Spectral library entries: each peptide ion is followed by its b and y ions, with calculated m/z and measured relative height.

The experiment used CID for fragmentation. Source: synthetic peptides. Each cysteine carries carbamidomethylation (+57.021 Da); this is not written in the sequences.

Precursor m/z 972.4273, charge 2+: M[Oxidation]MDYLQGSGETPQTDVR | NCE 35
274.1874 20 y2+
389.2143 30 y3+
394.1101 50 b3+
490.2620 50 y4+
557.1735 60 b4+
618.3206 10 y5+
670.2575 120 b5+
715.3734 999 y6+
798.3161 200 b6+
816.4210 430 y7+
855.3375 50 b7+
942.3696 130 b8+
945.4636 90 y8+
999.3911 20 b9+
1002.4850 320 y9+
1089.5171 150 y10+
1128.4336 220 b10+
1146.5386 639 y11+
1229.4813 340 b11+
1274.5972 270 y12+
1387.6812 130 y13+
1454.5927 40 b13+
1550.7445 30 y14+
1555.6404 20 b14+
1665.7715 50 y15+
1670.6672 60 b15+
1769.7357 40 b16+

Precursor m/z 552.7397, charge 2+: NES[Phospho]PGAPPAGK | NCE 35
204.1343 20 y2+
244.0928 80 b2+
347.6978 30 y8++
372.2242 40 y4+
411.0912 170 b3+
431.1969 10 y9++
469.2769 999 y5+
495.7182 70 y10++
540.3140 40 y6+
597.3355 20 y7+
636.2025 340 b6+
694.3882 350 y8+
733.2552 10 b7+
830.3080 50 b8+
861.3866 170 y9+
901.3452 20 b9+
958.3666 10 b10+

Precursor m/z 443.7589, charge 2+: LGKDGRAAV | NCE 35
171.1128 30 b2+
299.2078 60 b3+
314.1823 30 b6++
349.7008 270 b7++
358.7061 789 y7++
385.2194 350 b8++
387.2169 969 y8++
414.2347 200 b4+
416.2616 20 y4+
471.2562 20 b5+
473.2831 380 y5+
588.3100 999 y6+
627.3573 20 b6+
698.3944 30 b7+
716.4050 70 y7+
769.4315 40 b8+
773.4265 110 y8+

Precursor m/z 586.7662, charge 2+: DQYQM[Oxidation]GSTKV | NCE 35
244.0928 460 b2+
246.1812 130 y2+
347.2289 110 y3+
383.6918 20 y7++
407.1561 210 b3+
434.2609 70 y4+
465.2235 170 y8++
491.2824 230 y5+
528.2267 629 b9++
529.2527 300 y9++
535.2147 210 b4+
638.3178 320 y6+
682.2501 280 b5+
739.2715 120 b6+
766.3763 390 y7+
826.3036 190 b7+
927.3513 500 b8+
929.4397 999 y8+
1055.4463 50 b9+

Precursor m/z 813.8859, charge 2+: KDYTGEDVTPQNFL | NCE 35
279.1703 20 y2+
393.2133 20 y3+
407.1925 20 b3+
508.2402 20 b4+
521.2719 10 y4+
565.2617 10 b5+
617.7830 10 b11++
618.3246 849 y5+
674.8044 90 b12++
694.3043 110 b6+
719.3723 380 y6+
748.3386 789 b13++
908.3996 460 b8+
933.4677 70 y8+
1009.4473 999 b9+
1119.5317 30 y10+
1220.5793 30 y11+
1234.5586 70 b11+
1348.6016 60 b12+

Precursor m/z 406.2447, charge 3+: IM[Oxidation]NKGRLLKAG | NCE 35
147.0764 138 y2+
261.1267 69 b2+
275.1714 34 y3+
329.2239 69 y6++
357.7347 310 y7++
358.6972 172 b6++
375.1697 448 b3+
388.2554 172 y4+
421.7822 138 y8++
471.7813 138 b8++
478.8036 999 y9++
501.3395 69 y5+
535.8288 413 b9++
552.3214 896 y10++
560.2861 34 b5+
714.4621 69 y7+

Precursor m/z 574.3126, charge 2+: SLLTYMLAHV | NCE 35
201.1234 300 b2+
255.1452 150 y2+
314.2074 240 b3+
326.1823 180 y3+
415.2551 260 b4+
417.7126 30 y7++
439.2664 300 y4+
474.2546 450 y8++
515.7731 999 b9++
530.7966 110 y9++
709.3589 110 b6+
733.3702 500 y6+
822.4430 120 b7+
834.4178 729 y7+
893.4801 80 b8+
947.5019 699 y8+
1030.5391 150 b9+